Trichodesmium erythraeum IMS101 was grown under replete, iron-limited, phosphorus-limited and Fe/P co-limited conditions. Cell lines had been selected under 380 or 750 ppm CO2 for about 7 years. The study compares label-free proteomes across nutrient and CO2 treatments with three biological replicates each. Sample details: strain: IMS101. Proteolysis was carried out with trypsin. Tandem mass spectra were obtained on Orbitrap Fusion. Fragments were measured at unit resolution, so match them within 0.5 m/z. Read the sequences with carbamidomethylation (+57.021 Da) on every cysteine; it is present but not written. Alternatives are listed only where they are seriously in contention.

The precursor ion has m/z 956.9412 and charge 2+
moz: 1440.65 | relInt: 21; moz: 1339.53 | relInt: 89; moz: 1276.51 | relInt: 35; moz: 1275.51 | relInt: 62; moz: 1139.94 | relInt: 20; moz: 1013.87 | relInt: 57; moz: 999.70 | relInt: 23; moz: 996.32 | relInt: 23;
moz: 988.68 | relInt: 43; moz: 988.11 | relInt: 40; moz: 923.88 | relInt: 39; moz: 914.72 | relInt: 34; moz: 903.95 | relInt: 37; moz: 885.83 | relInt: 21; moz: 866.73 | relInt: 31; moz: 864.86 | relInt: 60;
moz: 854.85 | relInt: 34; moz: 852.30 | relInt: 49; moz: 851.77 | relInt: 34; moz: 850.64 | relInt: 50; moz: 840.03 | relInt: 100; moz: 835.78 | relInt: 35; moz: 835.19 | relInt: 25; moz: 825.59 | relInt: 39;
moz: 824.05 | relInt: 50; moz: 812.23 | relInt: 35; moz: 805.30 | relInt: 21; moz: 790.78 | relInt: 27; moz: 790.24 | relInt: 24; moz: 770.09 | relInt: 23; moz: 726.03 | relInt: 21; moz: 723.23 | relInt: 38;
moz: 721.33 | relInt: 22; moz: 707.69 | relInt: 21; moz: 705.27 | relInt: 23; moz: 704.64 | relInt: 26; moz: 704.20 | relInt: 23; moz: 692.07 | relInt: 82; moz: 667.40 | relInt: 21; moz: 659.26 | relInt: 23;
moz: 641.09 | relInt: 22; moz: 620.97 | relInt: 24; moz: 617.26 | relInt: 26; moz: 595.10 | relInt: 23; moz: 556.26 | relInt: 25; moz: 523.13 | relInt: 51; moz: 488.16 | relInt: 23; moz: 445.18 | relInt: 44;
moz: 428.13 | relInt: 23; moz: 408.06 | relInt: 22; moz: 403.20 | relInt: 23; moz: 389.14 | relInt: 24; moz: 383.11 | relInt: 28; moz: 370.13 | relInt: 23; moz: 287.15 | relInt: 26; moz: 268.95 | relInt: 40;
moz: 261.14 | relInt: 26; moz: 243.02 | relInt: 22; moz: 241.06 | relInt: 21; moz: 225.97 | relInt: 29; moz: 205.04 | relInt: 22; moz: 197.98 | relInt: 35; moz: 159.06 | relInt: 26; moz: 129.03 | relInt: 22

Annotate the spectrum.
y1-H2O: 129.03
W immonium: 159.06
b3-H2O: 197.98
y2-H2O: 243.02
y2: 261.14
b4-H2O: 268.95
b4: 287.15
y3: 408.06
a5: 445.18
y4: 523.13
b6-H2O: 556.26
y6: 723.23
y7-NH3: 835.19
y7: 852.30
y11: 1339.53
y12: 1440.65

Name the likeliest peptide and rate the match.
GGTAWTPQYVESIDM[+15.9949]NK
Estimated probability: 99%
Also possible: none found

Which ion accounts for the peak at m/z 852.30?
The signal at m/z 852.30 is annotated y7: the last 7 residues (ESIDMNK), charge 1+.

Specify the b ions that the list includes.
b4.